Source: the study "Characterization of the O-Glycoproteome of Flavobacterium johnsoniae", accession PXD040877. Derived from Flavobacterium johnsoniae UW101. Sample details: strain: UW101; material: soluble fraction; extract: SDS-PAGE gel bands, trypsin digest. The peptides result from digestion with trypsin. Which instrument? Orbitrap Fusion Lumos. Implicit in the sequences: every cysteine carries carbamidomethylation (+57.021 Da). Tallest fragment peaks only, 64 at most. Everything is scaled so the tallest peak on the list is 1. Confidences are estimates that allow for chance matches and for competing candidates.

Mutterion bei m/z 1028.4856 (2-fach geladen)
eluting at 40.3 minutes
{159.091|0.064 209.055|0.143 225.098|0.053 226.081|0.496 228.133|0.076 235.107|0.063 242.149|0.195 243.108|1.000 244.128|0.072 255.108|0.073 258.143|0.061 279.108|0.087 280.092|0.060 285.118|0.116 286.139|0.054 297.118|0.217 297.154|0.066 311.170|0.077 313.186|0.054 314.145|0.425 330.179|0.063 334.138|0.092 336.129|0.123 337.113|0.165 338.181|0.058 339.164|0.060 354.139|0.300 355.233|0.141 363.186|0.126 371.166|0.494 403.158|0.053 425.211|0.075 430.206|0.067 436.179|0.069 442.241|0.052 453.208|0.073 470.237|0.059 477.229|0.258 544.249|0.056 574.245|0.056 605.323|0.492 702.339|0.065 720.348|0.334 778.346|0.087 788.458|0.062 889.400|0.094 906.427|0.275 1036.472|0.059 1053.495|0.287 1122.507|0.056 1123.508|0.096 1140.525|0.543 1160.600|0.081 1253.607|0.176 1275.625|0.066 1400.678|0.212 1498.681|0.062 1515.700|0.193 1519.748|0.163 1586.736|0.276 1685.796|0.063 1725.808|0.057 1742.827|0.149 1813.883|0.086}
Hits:
#1 NQAGVADFLSFWDKNSEK	99%
PTMs: none | Calculated mass: 2054.9698 Da | Bonds covered: 14 of 17 | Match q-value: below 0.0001 | Protein match: DNA 3'-5' helicase (Fjoh_0699, A5FM41) | Location: 701-718 | Taxon: Flavobacterium johnsoniae | Measured neutral mass: 2054.957 Da | Residues the ladder does not order: N1-Q2, S16-K18
Peak labels:
{159.091|0.064[imm. W] 209.055|0.143[?] 225.098|0.053[b2-H2O] 226.081|0.496[b2-NH3] 228.133|0.076[internal-AGV] 235.107|0.063[internal-SF] 242.149|0.195[?] 243.108|1.000[b2] 244.128|0.072[internal-DK] 255.108|0.073[?] 258.143|0.061[y2-H2O] 279.108|0.087[?] 280.092|0.060[?] 285.118|0.116[?] 286.139|0.054[internal-VAD] 297.118|0.217[b3-NH3] 297.154|0.066[?] 311.170|0.077[?] 313.186|0.054[?] 314.145|0.425[b3] 330.179|0.063[?] 334.138|0.092[internal-ADF] 336.129|0.123[?] 337.113|0.165[?] 338.181|0.058[?] 339.164|0.060[?] 354.139|0.300[b4-NH3] 355.233|0.141[?] 363.186|0.126[y3] 371.166|0.494[b4] 403.158|0.053[?] 425.211|0.075[?] 430.206|0.067[internal-WDK] 436.179|0.069[?] 442.241|0.052[a5] 453.208|0.073[b5-NH3] 470.237|0.059[b5] 477.229|0.258[y4] 544.249|0.056[internal-WDKN] 574.245|0.056[?] 605.323|0.492[y5] 702.339|0.065[y6-H2O] 720.348|0.334[y6] 778.346|0.087[?] 788.458|0.062[?] 889.400|0.094[y7-NH3] 906.427|0.275[y7] 1036.472|0.059[y8-NH3] 1053.495|0.287[y8] 1122.507|0.056[y9-H2O] 1123.508|0.096[y9-NH3] 1140.525|0.543[y9] 1160.600|0.081[?] 1253.607|0.176[y10] 1275.625|0.066[?] 1400.678|0.212[y11] 1498.681|0.062[y12-NH3] 1515.700|0.193[y12] 1519.748|0.163[?] 1586.736|0.276[y13] 1685.796|0.063[y14] 1725.808|0.057[y15-NH3] 1742.827|0.149[y15] 1813.883|0.086[y16]}